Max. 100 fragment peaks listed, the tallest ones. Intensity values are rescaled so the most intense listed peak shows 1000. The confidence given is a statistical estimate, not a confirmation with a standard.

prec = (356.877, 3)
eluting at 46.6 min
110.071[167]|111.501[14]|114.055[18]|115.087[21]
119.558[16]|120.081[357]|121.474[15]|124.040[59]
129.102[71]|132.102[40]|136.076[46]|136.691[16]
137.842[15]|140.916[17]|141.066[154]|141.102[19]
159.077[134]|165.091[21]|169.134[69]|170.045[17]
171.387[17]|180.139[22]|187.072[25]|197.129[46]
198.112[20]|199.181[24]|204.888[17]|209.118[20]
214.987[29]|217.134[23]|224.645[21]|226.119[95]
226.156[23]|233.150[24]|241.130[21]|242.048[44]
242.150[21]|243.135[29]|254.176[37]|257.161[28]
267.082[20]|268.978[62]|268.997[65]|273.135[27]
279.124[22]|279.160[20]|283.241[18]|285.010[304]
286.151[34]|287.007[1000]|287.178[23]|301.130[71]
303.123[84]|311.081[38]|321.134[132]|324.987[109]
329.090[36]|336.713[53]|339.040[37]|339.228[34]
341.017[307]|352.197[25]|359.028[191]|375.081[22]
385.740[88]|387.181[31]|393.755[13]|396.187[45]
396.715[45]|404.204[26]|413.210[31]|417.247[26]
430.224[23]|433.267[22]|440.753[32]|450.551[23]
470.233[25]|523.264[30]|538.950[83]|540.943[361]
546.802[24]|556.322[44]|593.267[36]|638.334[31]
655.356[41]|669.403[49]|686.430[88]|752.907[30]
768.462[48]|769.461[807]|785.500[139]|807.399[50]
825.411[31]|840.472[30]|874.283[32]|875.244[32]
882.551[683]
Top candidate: GEPVIRERL
Conf.: firm
Chemical formula: C46H81N15O14
Cleavages seen: 6 of 8
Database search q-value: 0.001
Protein match: E3 ubiquitin-protein ligase HUWE1 (HUWE1, Q7Z6Z7)
Location: 1283-1291
Species: Homo sapiens
Measured neutral mass: 1067.609 Da
Assigned peaks:
ion	m/z
y1	132.102
a2	159.077
b2	187.072
y4²⁺	287.178
y3	417.247
y7-NH3²⁺	433.267
y4-NH3	556.322
y5-NH3	669.403
y5	686.430
y6	785.500
y7	882.551

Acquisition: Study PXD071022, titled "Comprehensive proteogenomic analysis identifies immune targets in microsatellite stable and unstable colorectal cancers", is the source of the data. Organism: Homo sapiens. Experimental condition: material: primary tumor tissue (large intestine); clinical group: colorectal adenocarcinoma; extract: HLA class I peptides (W6/32 immunoprecipitation). The peptides were measured without protease digestion. The mass spectrometer used for acquisition was Orbitrap Ascend.